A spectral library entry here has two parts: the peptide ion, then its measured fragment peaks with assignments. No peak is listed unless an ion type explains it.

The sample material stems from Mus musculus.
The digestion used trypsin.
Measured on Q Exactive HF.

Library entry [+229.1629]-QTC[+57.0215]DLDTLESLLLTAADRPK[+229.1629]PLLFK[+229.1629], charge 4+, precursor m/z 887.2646
Peak: 102.056 / 9 [imm E]
Peak: 120.081 / 26 [imm F]
Peak: 183.149 / 12 [int. PL-CO]
Peak: 187.144 / 10 [int. TL-CO]
Peak: 197.129 / 9 [int. TL-H2O]
Peak: 199.072 / 11 [int. DT-H2O]
Peak: 201.124 / 11 [int. SL]
Peak: 211.145 / 12 [int. PL]
Peak: 215.140 / 14 [int. TL]
Peak: 217.083 / 10 [int. DT]
Peak: 229.119 / 9 [int. DL]
Peak: 230.171 / 100 [whole tag]
Peak: 243.135 / 14 [int. LE]
Peak: 312.156 / 20 [int. LDT-H2O]
Peak: 330.166 / 10 [int. LDT]
Peak: 358.230 / 19 [b1]
Peak: 376.276 / 82 [y1]
Peak: 459.278 / 14 [b2]
Peak: 486.332 / 8 [y8+++]
Peak: 523.346 / 16 [y2]
Peak: 619.309 / 13 [b3]
Peak: 650.943 / 9 [y7++]
Peak: 728.994 / 31 [y8++]
Peak: 734.336 / 81 [b4]
Peak: 846.568 / 15 [y5]
Peak: 847.421 / 28 [b5]
Peak: 857.546 / 14 [y11++]
Peak: 908.070 / 30 [y12++]
Peak: 962.448 / 61 [b6]
Peak: 964.612 / 35 [y13++]
Peak: 1021.153 / 28 [y14++]
Peak: 1045.482 / 31 [b7-H2O]
Peak: 1063.496 / 45 [b7]
Peak: 1121.211 / 11 [y16++]
Peak: 1374.639 / 11 [b10-H2O]
Estimated confidence: confident

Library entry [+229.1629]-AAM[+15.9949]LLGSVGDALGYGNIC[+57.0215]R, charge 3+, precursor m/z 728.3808
Peak: 133.043 / 11 [imm C(cam)]
Peak: 136.076 / 23 [imm Y]
Peak: 158.093 / 6 [y1-NH3]
Peak: 159.113 / 10 [int. SV-CO]
Peak: 175.119 / 32 [y1]
Peak: 187.108 / 6 [int. SV]
Peak: 193.098 / 11 [int. GY-CO]
Peak: 221.093 / 9 [int. GY]
Peak: 230.171 / 33 [whole tag]
Peak: 244.093 / 6 [int. GDA]
Peak: 272.124 / 12 [int. VGD]
Peak: 301.208 / 9 [b1]
Peak: 318.124 / 21 [y2-NH3]
Peak: 335.153 / 10 [y2]
Peak: 372.245 / 30 [b2]
Peak: 455.282 / 21 [b3-CH4SO]
Peak: 519.281 / 85 [b3]
Peak: 562.278 / 7 [y4]
Peak: 568.367 / 23 [b4-CH4SO]
Peak: 604.370 / 17 [a4]
Peak: 619.299 / 26 [y5]
Peak: 632.366 / 100 [b4]
Peak: 681.452 / 16 [b5-CH4SO]
Peak: 738.473 / 12 [b6-CH4SO]
Peak: 745.450 / 33 [b5]
Peak: 782.363 / 18 [y6]
Peak: 802.472 / 16 [b6]
Peak: 822.356 / 6 [y7-NH3]
Peak: 825.504 / 10 [b7-CH4SO]
Peak: 839.385 / 72 [y7]
Peak: 871.493 / 28 [b7-H2O]
Peak: 889.503 / 19 [b7]
Peak: 952.470 / 21 [y8]
Peak: 1023.507 / 17 [y9]
Peak: 1096.621 / 7 [b10-CH4SO]
Peak: 1195.555 / 15 [y11]
Estimated confidence: confident

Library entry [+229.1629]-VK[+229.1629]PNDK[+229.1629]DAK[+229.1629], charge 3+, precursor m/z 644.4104
Peak: 230.171 / 100 [whole tag]
Peak: 301.244 / 10 [a1]
Peak: 329.239 / 9 [b1]
Peak: 376.276 / 11 [y1]
Peak: 447.314 / 20 [y2]
Peak: 460.304 / 10 [y4++]
Peak: 506.815 / 4 [b5++]
Peak: 562.342 / 3 [y3]
Peak: 623.363 / 4 [y7++]
Peak: 638.734 / 3 [prec-NH3+++]
Peak: 658.506 / 3 [a2]
Peak: 684.388 / 3 [int. K[+229.1629]PND]
Peak: 686.498 / 13 [b2]
Peak: 742.957 / 8 [b7++]
Peak: 799.415 / 4 [int. PNDK[+229.1629]D]
Peak: 801.991 / 3 [y8++]
Peak: 919.601 / 6 [y4]
Peak: 1012.621 / 11 [b5]
Peak: 1245.724 / 8 [y7]
Estimated confidence: confident

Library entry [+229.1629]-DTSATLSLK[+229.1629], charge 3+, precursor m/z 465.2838
Peak: 173.129 / 20 [int. LS-CO]
Peak: 183.113 / 2 [int. LS-H2O]
Peak: 201.124 / 4 [int. LS]
Peak: 230.170 / 39 [whole tag]
Peak: 345.198 / 15 [b1]
Peak: 359.249 / 2 [y1-NH3]
Peak: 376.276 / 100 [y1]
Peak: 418.251 / 6 [a2]
Peak: 428.236 / 2 [b2-H2O]
Peak: 446.245 / 19 [b2]
Peak: 489.361 / 36 [y2]
Peak: 505.283 / 12 [a3]
Peak: 515.267 / 19 [b3-H2O]
Peak: 533.278 / 52 [b3]
Peak: 558.383 / 2 [y3-H2O]
Peak: 576.320 / 21 [a4]
Peak: 576.393 / 62 [y3]
Peak: 586.304 / 6 [b4-H2O]
Peak: 604.315 / 54 [b4]
Peak: 677.367 / 14 [a5]
Peak: 687.352 / 47 [b5-H2O]
Peak: 689.476 / 7 [y4]
Peak: 705.363 / 36 [b5]
Peak: 800.437 / 1 [b6-H2O]
Peak: 818.451 / 1 [b6]
Peak: 887.471 / 5 [b7-H2O]
Estimated confidence: confident

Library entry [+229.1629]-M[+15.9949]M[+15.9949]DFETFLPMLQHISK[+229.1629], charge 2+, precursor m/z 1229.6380
Peak: 110.072 / 35 [imm H]
Peak: 120.081 / 16 [imm F]
Peak: 230.171 / 100 [whole tag]
Peak: 342.185 / 12 [int. LPM]
Peak: 376.276 / 28 [y1]
Peak: 377.206 / 8 [b1]
Peak: 379.209 / 9 [int. LQH]
Peak: 463.308 / 83 [y2]
Peak: 470.244 / 16 [int. PMLQ]
Peak: 575.271 / 18 [b3-CH4SO]
Peak: 576.393 / 40 [y3]
Peak: 607.304 / 19 [int. PMLQH]
Peak: 713.452 / 48 [y4]
Peak: 720.388 / 10 [int. PMLQHI]
Peak: 824.485 / 10 [y5-NH3]
Peak: 841.511 / 12 [y5]
Peak: 851.381 / 9 [b5-CH4SO]
Peak: 952.430 / 10 [b6-CH4SO]
Peak: 954.600 / 9 [y6]
Peak: 1099.498 / 11 [b7-CH4SO]
Peak: 1182.689 / 34 [y8]
Peak: 1212.584 / 11 [b8-CH4SO]
Peak: 1295.773 / 6 [y9]
Estimated confidence: confident

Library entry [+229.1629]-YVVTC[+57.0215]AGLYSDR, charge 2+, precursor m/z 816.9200
Peak: 112.087 / 5 [imm R-NH3]
Peak: 133.043 / 3 [imm C(cam)]
Peak: 136.076 / 19 [imm Y]
Peak: 158.093 / 9 [y1-NH3]
Peak: 175.119 / 47 [y1]
Peak: 230.171 / 100 [whole tag]
Peak: 273.121 / 4 [y2-NH3]
Peak: 289.097 / 6 [int. C[+57.0215]AG]
Peak: 360.151 / 5 [y3-NH3]
Peak: 365.239 / 24 [a1]
Peak: 377.179 / 3 [y3]
Peak: 390.145 / 4 [int. TC[+57.0215]AG]
Peak: 393.234 / 51 [b1]
Peak: 464.308 / 9 [a2]
Peak: 492.303 / 27 [b2]
Peak: 523.216 / 4 [y4-NH3]
Peak: 540.242 / 4 [y4]
Peak: 563.376 / 3 [a3]
Peak: 591.372 / 17 [b3]
Peak: 692.420 / 9 [b4]
Peak: 710.349 / 4 [y6]
Peak: 781.385 / 5 [y7]
Peak: 824.456 / 4 [a5]
Peak: 852.451 / 5 [b5]
Peak: 923.489 / 5 [b6]
Peak: 941.417 / 4 [y8]
Peak: 980.509 / 18 [b7]
Peak: 1042.463 / 8 [y9]
Peak: 1065.598 / 3 [a8]
Peak: 1093.592 / 4 [b8]
Peak: 1141.532 / 11 [y10]
Peak: 1240.600 / 10 [y11]
Estimated confidence: confident